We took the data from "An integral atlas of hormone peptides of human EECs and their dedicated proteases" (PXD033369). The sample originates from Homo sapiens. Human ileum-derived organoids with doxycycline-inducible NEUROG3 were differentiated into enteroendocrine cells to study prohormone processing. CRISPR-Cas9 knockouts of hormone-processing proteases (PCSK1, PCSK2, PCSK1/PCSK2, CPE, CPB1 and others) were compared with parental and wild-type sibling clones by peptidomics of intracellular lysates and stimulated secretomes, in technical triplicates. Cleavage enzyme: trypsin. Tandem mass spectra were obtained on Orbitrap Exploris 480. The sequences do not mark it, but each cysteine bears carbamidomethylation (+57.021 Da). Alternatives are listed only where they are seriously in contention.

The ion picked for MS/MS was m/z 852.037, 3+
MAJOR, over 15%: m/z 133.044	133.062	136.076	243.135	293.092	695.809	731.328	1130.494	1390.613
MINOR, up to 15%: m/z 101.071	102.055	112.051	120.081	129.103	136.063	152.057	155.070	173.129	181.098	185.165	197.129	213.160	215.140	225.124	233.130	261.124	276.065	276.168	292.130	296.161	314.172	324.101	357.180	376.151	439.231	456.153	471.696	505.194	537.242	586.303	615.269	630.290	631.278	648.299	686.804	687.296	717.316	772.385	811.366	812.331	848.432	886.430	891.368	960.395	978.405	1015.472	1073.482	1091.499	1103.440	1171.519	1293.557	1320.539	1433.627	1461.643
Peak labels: y1 133.062, y2 293.092, y3 456.153, y6 812.331, y8 1103.440, b2 213.160, b5 630.290, b7 891.368, b8 978.405, b9 1091.499, y2-NH3 276.065, b8-H2O 960.395, b9-H2O 1073.482, b11-H2O 1320.539, b12-H2O 1433.627, a2 185.165, VEQ internal 357.180, immonium Q 101.071, immonium E 102.055, immonium C(cam) 133.044, immonium Y 136.076
Top candidate: IVEQCCTSICSLYQLENYCN
Posterior probability: 0.99
Elemental formula: C105H164N28O38S4 | Share of listed intensity explained: 28% | Bond coverage: 10 of 19 | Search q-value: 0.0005 | Protein match: Insulin (INS, P01308) | Residues: 91-110 | Cleavage: one end was not made by the enzyme | Residues the ladder does not order: I1-V2, E3-C5, C6-T7, C10-L12, Y13-Q14, L15-N17